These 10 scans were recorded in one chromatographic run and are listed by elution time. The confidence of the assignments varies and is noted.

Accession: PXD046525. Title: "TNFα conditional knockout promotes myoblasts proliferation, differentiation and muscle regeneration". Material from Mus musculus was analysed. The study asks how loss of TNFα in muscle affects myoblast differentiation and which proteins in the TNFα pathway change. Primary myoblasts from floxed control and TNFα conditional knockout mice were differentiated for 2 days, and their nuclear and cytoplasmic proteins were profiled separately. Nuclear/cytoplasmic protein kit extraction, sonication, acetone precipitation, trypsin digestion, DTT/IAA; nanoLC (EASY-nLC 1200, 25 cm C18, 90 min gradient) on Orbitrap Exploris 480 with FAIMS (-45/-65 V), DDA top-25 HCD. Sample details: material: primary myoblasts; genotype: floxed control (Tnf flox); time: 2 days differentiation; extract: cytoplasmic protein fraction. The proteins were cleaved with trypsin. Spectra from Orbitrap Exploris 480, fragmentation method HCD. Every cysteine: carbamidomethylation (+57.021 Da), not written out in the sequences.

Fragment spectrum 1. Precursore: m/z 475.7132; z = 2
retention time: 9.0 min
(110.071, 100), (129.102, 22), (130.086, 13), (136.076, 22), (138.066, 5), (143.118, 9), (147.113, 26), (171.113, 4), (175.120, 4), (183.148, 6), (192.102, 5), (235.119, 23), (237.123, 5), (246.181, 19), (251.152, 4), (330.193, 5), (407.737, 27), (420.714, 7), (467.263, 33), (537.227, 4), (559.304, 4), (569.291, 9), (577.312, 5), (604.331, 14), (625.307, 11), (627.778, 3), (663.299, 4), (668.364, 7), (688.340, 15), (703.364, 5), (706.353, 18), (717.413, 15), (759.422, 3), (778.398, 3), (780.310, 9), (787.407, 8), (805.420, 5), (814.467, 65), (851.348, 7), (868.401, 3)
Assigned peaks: 143.12 (a2+), 171.11 (b2+), 175.12 (y1+), 537.23 (y4+), 780.31 (y6+), 851.35 (y7+)
Match: VANEAMCR
Confidence in the match: 0.75

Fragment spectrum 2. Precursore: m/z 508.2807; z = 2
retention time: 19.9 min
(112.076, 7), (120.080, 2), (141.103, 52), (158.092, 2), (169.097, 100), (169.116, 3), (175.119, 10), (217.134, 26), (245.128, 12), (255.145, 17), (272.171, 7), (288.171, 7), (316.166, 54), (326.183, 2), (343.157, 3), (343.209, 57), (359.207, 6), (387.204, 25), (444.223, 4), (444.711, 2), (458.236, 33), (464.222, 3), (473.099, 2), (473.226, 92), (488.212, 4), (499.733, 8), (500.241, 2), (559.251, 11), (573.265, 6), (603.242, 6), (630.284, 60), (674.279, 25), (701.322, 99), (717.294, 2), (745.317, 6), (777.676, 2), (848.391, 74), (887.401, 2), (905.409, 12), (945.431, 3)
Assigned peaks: 120.08 (F immonium), 158.09 (y1-NH3+), 175.12 (y1+), 217.13 (a2+), 245.13 (b2+), 255.15 (y2-NH3+), 272.17 (y2+), 288.17 (a3+), 316.17 (b3+), 444.22 (b4+), 559.25 (b5+), 630.28 (b6+)
Match: FPAQDALPR at M+1
Confidence in the match: 0.90
Source protein: Transcription factor COE4 (Ebf4, Q8K4J2); Order taken from the database: F1-P2

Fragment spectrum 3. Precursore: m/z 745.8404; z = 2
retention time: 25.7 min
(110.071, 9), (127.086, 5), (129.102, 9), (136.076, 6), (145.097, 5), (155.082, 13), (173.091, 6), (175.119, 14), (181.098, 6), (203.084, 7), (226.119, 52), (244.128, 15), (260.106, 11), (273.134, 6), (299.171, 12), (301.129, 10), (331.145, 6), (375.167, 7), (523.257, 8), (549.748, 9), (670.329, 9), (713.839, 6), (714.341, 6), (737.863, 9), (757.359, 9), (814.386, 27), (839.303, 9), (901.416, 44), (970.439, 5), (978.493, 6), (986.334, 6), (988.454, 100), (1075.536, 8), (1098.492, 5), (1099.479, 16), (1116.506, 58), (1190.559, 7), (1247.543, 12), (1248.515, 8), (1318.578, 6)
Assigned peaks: 136.08 (Y immonium), 145.10 (a2+), 155.08 (b2-H2O+), 173.09 (b2+), 175.12 (y1+), 203.08 (int(AM)), 226.12 (b3-H2O+), 244.13 (b3+), 260.11 (int(MQ)), 331.15 (int(AMQ)), 375.17 (b4+), 523.26 (y4+), 549.75 (y10-H2O++), 670.33 (y5+), 757.36 (y6+), 814.39 (y7+), 901.42 (y8+), 970.44 (y9-H2O+), 988.45 (y9+), 1098.49 (y10-H2O+), 1099.48 (y10-NH3+), 1116.51 (y10+), 1247.54 (y11+), 1318.58 (y12+)
Match: ATAMQSSGSFNYAR
Confidence in the match: 0.99
Source protein: Palladin (Palld, Q9ET54); Order taken from the database: A1-T2, N11-A13

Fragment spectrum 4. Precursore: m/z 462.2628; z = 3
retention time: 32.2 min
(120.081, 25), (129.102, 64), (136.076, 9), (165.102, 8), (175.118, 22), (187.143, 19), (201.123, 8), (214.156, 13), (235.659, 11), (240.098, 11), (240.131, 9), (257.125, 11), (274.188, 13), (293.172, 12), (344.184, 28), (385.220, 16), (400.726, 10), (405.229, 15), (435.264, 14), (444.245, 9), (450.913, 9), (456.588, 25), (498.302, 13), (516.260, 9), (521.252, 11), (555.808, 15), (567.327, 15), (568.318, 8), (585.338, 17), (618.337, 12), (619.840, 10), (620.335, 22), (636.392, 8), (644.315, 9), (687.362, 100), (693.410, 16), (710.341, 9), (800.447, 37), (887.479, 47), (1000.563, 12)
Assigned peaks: 120.08 (b2-H2O++), 175.12 (y1+), 201.12 (int(IS)), 257.13 (int(QQ)), 274.19 (y2+), 293.17 (b5++), 344.18 (y6++), 385.22 (b3+), 400.73 (y7++), 405.23 (y3+), 444.25 (y8++), 456.59 (prec-NH3+++), 498.30 (b4+), 516.26 (y4-NH3+), 555.81 (y10-H2O++), 567.33 (b5-H2O+), 585.34 (b5+), 619.84 (y11-H2O++), 620.34 (y11-NH3++), 687.36 (y6+), 800.45 (y7+), 887.48 (y8+), 1000.56 (y9+)
Match: KQQISLAT(-18.01)QMVR
Confidence in the match: 0.85
Source protein: T-complex protein 1 subunit epsilon (Cct5, P80316); Order taken from the database: K1-Q3, A7-Q9

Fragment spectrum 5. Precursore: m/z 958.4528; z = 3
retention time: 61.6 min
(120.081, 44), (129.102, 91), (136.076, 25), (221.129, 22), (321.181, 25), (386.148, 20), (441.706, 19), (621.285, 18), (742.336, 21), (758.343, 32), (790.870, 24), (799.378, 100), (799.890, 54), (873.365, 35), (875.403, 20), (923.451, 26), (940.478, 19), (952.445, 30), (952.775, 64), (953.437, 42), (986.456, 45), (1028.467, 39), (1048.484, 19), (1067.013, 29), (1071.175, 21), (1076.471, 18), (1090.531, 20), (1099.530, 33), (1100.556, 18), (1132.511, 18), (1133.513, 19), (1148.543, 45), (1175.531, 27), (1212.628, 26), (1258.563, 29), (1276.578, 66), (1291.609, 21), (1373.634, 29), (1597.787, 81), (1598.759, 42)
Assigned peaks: 120.08 (F immonium), 129.10 (y1-H2O+), 136.08 (Y immonium), 321.18 (y3+), 386.15 (int(PCQ)), 441.71 (b8-H2O++), 621.29 (y6+), 742.34 (b6+), 758.34 (y7+), 790.87 (y14-NH3++), 799.38 (b7+), 873.37 (y8+), 923.45 (y16++), 952.45 (prec-H2O+++), 952.78 (prec-NH3+++), 986.46 (y9+), 1028.47 (b9+), 1099.53 (y10+), 1175.53 (b10+), 1212.63 (y11+), 1258.56 (b11-H2O+), 1276.58 (b11+), 1291.61 (y23++), 1373.63 (b12+), 1597.79 (y14+)
Match: KYESAYGTQFTPCQLLLDHANN(+0.98)SSK
Confidence in the match: 0.70
Could also be: KYESAYGTQFTPCQLLLDHAN(+0.98)NSSK - 0.25
Source protein: Trifunctional enzyme subunit alpha, mitochondrial (Hadha, Q8BMS1)

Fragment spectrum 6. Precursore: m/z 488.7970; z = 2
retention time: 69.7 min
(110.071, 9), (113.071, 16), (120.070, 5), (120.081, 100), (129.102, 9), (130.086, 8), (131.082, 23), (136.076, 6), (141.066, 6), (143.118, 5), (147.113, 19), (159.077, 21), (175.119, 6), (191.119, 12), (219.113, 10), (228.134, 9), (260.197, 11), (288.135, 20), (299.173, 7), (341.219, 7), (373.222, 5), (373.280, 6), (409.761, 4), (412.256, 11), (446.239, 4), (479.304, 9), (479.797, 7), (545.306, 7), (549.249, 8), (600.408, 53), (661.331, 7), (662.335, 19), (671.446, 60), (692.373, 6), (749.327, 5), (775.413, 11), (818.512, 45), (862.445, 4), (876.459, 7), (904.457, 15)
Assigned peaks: 120.08 (F immonium), 129.10 (y1-H2O+), 130.09 (y1-NH3+), 131.08 (a2+), 141.07 (b2-H2O+), 147.11 (y1+), 159.08 (b2+), 191.12 (int(FA-CO)), 219.11 (int(FA)), 228.13 (int(LN)), 260.20 (y2+), 288.14 (b3-H2O+), 299.17 (int(ALN)), 341.22 (int(LNL)), 373.28 (y3+), 409.76 (y7++), 412.26 (int(ALNL)), 446.24 (int(FALN)), 600.41 (y5+), 671.45 (y6+), 818.51 (y7+)
Match: GTFALNLLK
Confidence in the match: 0.99
Order taken from the database: G1-T2, L5-N6

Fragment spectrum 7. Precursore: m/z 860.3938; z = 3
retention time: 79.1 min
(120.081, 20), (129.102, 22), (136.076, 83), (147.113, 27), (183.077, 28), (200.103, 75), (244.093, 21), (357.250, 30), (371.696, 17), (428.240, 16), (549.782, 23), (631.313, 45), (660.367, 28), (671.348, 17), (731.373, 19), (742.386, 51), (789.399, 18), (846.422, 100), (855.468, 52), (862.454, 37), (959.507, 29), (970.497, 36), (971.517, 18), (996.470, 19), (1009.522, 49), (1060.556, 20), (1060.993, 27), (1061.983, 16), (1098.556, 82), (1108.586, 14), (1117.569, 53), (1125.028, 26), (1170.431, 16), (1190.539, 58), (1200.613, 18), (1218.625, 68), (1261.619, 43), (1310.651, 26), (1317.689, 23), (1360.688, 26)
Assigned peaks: 120.08 (F immonium), 129.10 (y1-H2O+), 147.11 (y1+), 183.08 (b2-NH3+), 200.10 (b2+), 357.25 (y3+), 862.45 (y8+), 996.47 (y18++), 1009.52 (y9+), 1060.99 (y19++), 1108.59 (y10+), 1125.03 (y20++), 1190.54 (y21++), 1310.65 (y12+)
Match: AQMQEAMTQEVSDVFSDTTTPIK and a sodium ion in place of a proton (+21.982 Da), position not fixed by the fragments
Confidence in the match: 0.90
Source protein: Vinculin (Vcl, Q64727)

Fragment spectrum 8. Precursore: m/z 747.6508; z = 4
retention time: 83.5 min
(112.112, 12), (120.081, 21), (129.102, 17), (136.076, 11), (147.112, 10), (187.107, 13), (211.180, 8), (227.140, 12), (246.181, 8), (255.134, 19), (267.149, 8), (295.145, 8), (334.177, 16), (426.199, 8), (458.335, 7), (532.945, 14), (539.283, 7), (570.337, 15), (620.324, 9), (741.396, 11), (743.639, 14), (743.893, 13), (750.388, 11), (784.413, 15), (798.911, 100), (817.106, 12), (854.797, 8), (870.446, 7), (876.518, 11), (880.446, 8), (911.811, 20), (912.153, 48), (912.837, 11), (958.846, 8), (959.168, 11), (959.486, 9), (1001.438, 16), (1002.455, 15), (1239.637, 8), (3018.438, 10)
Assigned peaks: 112.11 (a1+), 120.08 (F immonium), 129.10 (y1-H2O+), 136.08 (Y immonium), 147.11 (y1+), 227.14 (a2+), 246.18 (y2+), 255.13 (b2+), 426.20 (b4+), 458.34 (y4+), 539.28 (b5+), 817.11 (y22+++), 854.80 (y23+++), 876.52 (y8+)
Match: (+26.02)-IDGNLVIRPYTPVSSDDDKGFVDLVVK
Confidence in the match: 0.35

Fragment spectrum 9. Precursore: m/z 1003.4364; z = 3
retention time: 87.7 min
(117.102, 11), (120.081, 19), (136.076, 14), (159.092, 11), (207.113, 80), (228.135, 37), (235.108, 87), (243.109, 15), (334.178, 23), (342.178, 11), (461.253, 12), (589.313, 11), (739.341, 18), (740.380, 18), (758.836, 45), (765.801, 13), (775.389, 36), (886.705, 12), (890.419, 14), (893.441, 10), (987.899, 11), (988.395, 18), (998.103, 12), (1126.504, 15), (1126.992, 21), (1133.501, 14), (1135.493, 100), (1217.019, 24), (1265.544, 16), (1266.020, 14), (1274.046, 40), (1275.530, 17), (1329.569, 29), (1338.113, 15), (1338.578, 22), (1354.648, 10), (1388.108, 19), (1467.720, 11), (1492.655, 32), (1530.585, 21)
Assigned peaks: 120.08 (F immonium), 136.08 (Y immonium), 159.09 (W immonium), 207.11 (a2+), 228.14 (int(VQ)), 235.11 (b2+), 243.11 (int(QN)), 334.18 (b3+), 342.18 (int(VQN)), 461.25 (y3+), 589.31 (y5+), 739.34 (b6+), 775.39 (y6+), 890.42 (y7+), 987.90 (y16++), 988.40 (y16++ M+1), 1126.99 (y19-NH3++), 1133.50 (y9+), 1135.49 (y19++), 1217.02 (y20++), 1265.54 (y21-NH3++), 1274.05 (y21++), 1329.57 (y22-NH3++), 1492.66 (y12+)
Match: SFVQNYPVVSIEDPFDQDDWGAWQK with a calcium ion in place of two protons (+37.947 Da); the site is not settled
Confidence in the match: 0.90
Source protein: Alpha-enolase (Eno1, P17182)

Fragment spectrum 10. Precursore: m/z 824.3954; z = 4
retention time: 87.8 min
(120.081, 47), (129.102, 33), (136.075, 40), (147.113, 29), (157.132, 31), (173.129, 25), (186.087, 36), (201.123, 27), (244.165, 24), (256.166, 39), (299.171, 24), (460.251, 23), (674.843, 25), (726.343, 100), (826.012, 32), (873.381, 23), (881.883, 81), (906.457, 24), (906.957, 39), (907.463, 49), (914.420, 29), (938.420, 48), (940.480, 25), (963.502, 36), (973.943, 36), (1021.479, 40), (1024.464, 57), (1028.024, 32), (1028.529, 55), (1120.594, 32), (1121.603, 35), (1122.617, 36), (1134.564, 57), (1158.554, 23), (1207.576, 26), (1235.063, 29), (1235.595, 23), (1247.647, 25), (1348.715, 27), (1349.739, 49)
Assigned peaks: 129.10 (y1-H2O+), 147.11 (y1+), 256.17 (b3+), 299.17 (int(IAN)), 460.25 (y4+), 873.38 (y16-NH3++), 881.88 (y16++), 914.42 (y25+++), 938.42 (y17++), 940.48 (y8+), 973.94 (y18++), 1021.48 (b10+), 1024.46 (y19++), 1134.56 (b11+), 1158.55 (y10+), 1247.65 (b12+), 1348.72 (b13+)
Match: AAIANLCIGDLITAIDGEDTSSMTHLEAQNK plus a sodium ion in place of a proton (+21.982 Da), site not determined
Confidence in the match: 0.40